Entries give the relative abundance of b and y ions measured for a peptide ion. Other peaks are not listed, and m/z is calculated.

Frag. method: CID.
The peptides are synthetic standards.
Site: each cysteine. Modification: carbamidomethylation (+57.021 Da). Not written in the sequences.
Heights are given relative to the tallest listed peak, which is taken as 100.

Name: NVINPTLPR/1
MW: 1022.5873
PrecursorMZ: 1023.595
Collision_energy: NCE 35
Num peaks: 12
327.2027 19 b3+
385.2558 14 y3+
441.2456 13 b4+
486.3035 4 y4+
538.2984 7 b5+
583.3562 100 y5+
639.3461 40 b6+
697.3992 26 y6+
752.4301 46 b7+
810.4832 20 y7+
849.4828 1 b8+
909.5516 13 y8+

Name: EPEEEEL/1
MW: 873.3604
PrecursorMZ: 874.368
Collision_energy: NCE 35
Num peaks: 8
356.1452 6 b3+
390.1871 6 y3+
485.1878 12 b4+
519.2297 12 y4+
614.2304 34 b5+
648.2723 12 y5+
743.2730 100 b6+
745.3250 12 y6+

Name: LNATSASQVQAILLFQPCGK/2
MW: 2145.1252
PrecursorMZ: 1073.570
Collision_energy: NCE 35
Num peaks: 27
364.1649 6 y3+
461.2177 74 y4+
558.2882 3 b6+
573.8206 9 y10++
589.2762 42 y5+
645.3203 3 b7+
736.3447 85 y6+
773.3788 7 b8+
849.4287 88 y7+
872.4472 18 b9+
873.9640 5 y16++
924.4879 5 y17++
962.5128 100 y8+
1000.5058 11 b10+
1146.6340 34 y10+
1184.6270 37 b12+
1274.6925 60 y11+
1297.7111 32 b13+
1373.7610 38 y12+
1410.7952 31 b14+
1501.8196 13 y13+
1557.8635 45 b15+
1588.8516 26 y14+
1659.8887 11 y15+
1685.9221 52 b16+
1746.9208 9 y16+
1943.0055 3 b18+

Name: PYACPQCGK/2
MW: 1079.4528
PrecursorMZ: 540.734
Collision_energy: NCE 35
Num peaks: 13
204.1343 2 y2+
261.1234 30 b2+
332.1605 18 b3+
364.1649 6 y3+
375.1571 1 y6++
492.2235 34 y4+
589.2439 56 b5+
717.3025 4 b6+
749.3069 35 y6+
820.3440 100 y7+
877.3331 3 b7+
934.3546 2 b8+
983.4073 16 y8+

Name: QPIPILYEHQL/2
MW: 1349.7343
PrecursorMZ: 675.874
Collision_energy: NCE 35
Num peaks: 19
226.1186 1 b2+
260.1605 3 y2+
339.2027 6 b3+
397.2194 14 y3+
458.2504 1 y7++
506.7767 100 y8++
526.2620 37 y4+
546.2979 4 b9++
563.3188 22 y9++
610.3271 23 b10++
611.8452 2 y10++
662.4236 2 b6+
689.3253 50 y5+
802.4094 67 y6+
825.4869 1 b7+
915.4935 2 y7+
1012.5462 36 y8+
1091.5884 2 b9+
1125.6302 3 y9+

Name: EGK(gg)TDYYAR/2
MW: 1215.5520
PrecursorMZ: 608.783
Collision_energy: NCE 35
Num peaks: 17
175.1190 6 y1+
246.1561 22 y2+
286.6450 1 y4++
344.1585 2 y5++
404.6772 2 b6++
409.2194 51 y3+
429.2092 26 b3+
515.7513 45 y7++
530.2569 5 b4+
544.2620 22 y8++
572.2827 65 y4+
645.2839 63 b5+
687.3097 54 y5+
788.3574 100 y6+
808.3472 4 b6+
971.4105 3 b7+
1042.4476 8 b8+

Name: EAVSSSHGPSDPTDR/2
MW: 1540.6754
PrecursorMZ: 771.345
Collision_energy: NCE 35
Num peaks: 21
426.6960 2 b9++
470.2120 4 b10++
488.2463 100 y4+
491.2229 3 y9++
534.7389 2 y10++
578.2549 3 y11++
603.2733 2 y5+
621.7709 13 y12++
671.3051 8 y13++
698.3104 9 b7+
706.8237 4 y14++
755.3318 12 b8+
787.3581 14 y7+
844.3795 36 y8+
939.4166 1 b10+
981.4385 13 y9+
1054.4436 77 b11+
1068.4705 6 y10+
1155.5026 3 y11+
1242.5345 4 y12+
1367.5709 7 b14+

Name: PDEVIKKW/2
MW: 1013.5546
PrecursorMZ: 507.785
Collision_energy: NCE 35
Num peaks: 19
205.0972 48 y1+
213.0870 83 b2+
287.6892 2 y4++
333.1921 71 y2+
337.2234 4 y5++
341.6921 4 b6++
342.1296 84 b3+
401.7447 86 y6++
405.7396 94 b7++
441.1980 100 b4+
459.2582 47 y7++
461.2871 87 y3+
554.2820 62 b5+
574.3712 80 y4+
673.4396 53 y5+
682.3770 34 b6+
802.4822 89 y6+
810.4720 80 b7+
917.5091 35 y7+

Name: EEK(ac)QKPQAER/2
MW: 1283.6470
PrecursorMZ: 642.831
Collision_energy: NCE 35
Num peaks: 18
300.6586 1 y5++
304.1616 3 y2+
364.7061 1 y6++
375.1987 7 y3+
428.7354 7 y7++
429.1980 10 b3+
503.2572 1 y4+
513.7881 45 y8++
555.7749 3 b9++
557.2566 6 b4+
578.3094 20 y9++
600.3100 100 y5+
685.3515 3 b5+
728.4050 23 y6+
856.4636 10 y7+
981.5000 2 b8+
1026.5691 1 y8+
1110.5426 6 b9+

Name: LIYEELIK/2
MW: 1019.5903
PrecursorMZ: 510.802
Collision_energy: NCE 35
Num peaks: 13
227.1754 20 b2+
260.1969 2 y2+
373.2809 2 y3+
390.2387 5 b3+
397.7184 4 y6++
454.2604 5 y7++
502.3235 21 y4+
631.3661 6 y5+
648.3239 2 b5+
761.4080 3 b6+
794.4294 100 y6+
874.4921 6 b7+
907.5135 3 y7+

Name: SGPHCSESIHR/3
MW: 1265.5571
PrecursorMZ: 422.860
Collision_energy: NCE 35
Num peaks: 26
145.0608 6 b2+
156.5926 8 y2++
175.1190 27 y1+
213.1346 10 y3++
256.6506 41 y4++
270.1052 3 b5++
312.1779 84 y2+
313.6212 14 b6++
364.6879 38 y6++
378.1425 41 b7++
379.1725 21 b4+
444.7032 38 y7++
478.2005 3 b9++
512.2939 100 y4+
513.2327 75 y8++
539.2031 16 b5+
546.7300 17 b10++
561.7591 70 y9++
590.2698 10 y10++
626.2351 5 b6+
641.3365 8 y5+
728.3686 5 y6+
755.2777 21 b7+
842.3098 13 b8+
888.3992 5 y7+
955.3938 5 b9+